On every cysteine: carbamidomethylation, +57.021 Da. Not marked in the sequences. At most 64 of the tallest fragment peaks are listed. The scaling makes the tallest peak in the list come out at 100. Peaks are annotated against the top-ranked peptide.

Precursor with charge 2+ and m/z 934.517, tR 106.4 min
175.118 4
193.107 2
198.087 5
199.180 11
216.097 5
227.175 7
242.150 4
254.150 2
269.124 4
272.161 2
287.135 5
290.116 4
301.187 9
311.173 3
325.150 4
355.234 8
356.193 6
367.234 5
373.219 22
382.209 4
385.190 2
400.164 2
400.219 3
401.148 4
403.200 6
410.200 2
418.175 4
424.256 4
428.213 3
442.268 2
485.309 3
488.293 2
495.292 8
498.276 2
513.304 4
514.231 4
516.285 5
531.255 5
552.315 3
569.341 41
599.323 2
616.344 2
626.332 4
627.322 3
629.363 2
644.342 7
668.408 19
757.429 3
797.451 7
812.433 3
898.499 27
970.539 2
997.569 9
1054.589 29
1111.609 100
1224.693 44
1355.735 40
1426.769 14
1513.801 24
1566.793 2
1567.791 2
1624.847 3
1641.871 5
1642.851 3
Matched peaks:
y11 1111.609
y12 1224.693
y5 569.341
y13 1355.735
y10 1054.589
y8 898.499
y15 1513.801
y3 373.219
y6 668.408
y14 1426.769
a2 199.180
y9 997.569
b5-H2O 495.292
b3 355.234
y7 797.451
b6 644.342
b2 227.175
internal-SAML 403.200
y3-NH3 356.193
internal-QS 216.097
internal-QS-H2O 198.087
y16 1641.871
internal-QSA 287.135
internal-IQ 242.150
y1 175.118
b5 513.304
internal-SAM 290.116
internal-QSA-H2O 269.124
b4-H2O 424.256
b6-H2O 626.332
internal-QSAM 418.175
internal-IQSA 400.219
y16-NH3 1624.847
y16-H2O^2 812.433
b7 757.429
b6-NH3 627.322
y5-NH3 552.315
a5 485.309
a6 616.344
b4 442.268
b10 970.539
Leading candidate: LIQSAMLGGVTEVPVPTR (0.99)
Molecular formula: C82H142N22O25S
Calculated mass: 1867.0237 Da
Intensity explained: 88%
Protein: Electrogenic sodium bicarbonate cotransporter 4 (SLC4A5, Q9BY07)
Location: 325-342
Observed mass: 1867.019 Da

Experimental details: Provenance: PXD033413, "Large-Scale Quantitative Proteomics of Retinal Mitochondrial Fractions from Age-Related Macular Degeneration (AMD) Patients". The sample was obtained from Homo sapiens. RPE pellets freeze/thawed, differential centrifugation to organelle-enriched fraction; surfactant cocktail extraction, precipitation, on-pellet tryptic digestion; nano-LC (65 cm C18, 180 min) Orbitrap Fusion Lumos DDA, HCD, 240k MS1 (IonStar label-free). The sample: material: retinal pigment epithelium, organelle-enriched fraction; clinical group: no AMD (Minnesota Grading System stage 1). Digestion protease: trypsin. The spectra were recorded on Orbitrap Fusion Lumos.